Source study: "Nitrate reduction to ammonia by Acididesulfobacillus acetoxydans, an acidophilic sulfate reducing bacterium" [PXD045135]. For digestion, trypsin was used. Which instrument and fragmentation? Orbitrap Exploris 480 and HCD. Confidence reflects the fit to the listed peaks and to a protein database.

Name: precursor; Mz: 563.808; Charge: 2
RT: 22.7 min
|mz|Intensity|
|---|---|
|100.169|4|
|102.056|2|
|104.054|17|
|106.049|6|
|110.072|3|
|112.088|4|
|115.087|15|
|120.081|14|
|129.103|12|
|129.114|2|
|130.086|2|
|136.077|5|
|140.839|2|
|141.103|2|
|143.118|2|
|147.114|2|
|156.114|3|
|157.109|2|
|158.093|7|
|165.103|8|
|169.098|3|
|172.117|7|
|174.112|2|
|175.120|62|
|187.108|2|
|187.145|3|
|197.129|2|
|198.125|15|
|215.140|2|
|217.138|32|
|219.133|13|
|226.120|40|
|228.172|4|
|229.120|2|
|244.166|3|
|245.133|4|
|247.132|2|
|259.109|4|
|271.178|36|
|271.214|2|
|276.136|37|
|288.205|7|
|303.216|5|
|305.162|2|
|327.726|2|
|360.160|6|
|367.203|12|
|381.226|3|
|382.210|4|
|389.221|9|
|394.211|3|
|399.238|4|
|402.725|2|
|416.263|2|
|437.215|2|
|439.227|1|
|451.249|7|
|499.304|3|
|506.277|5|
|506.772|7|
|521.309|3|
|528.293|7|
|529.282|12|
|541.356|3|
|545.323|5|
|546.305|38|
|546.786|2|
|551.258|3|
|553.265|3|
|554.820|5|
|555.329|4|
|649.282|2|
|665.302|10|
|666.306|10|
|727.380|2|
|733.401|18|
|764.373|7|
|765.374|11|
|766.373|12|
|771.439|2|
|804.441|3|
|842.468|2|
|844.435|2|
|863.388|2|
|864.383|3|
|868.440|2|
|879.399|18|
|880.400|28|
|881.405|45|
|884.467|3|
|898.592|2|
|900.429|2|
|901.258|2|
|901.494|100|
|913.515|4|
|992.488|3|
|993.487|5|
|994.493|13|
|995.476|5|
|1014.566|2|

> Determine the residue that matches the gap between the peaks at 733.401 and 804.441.
Gap of 71.040 observed, consistent with residue mass 71.037 for alanine (A).

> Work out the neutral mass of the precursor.
Taking the proton mass 1.00728 off the m/z and then multiplying by 2 gives 1125.601 Da.

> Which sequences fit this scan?
PQPAPFGEKR (very high)

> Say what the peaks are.
901.49: y8
175.12: y1
226.12: b2
733.40: y6
198.13: a2
120.08: imm(F)
367.20: y6(2+)
158.09: y1-NH3
506.77: y9-NH3(2+)
451.25: y8(2+)
506.28: y9-H2O(2+)
303.22: y2
112.09: imm(R-NH3)
884.47: y8-NH3
394.21: b4
804.44: y7
402.73: y7(2+)
102.06: imm(E)
157.11: y1-H2O
129.11: imm(R)
305.16: b3-H2O

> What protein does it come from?
CRISPR-associated protein, Cmr3 (DEACI_0432, A0A8S0Y4A1), residues 241 to 250.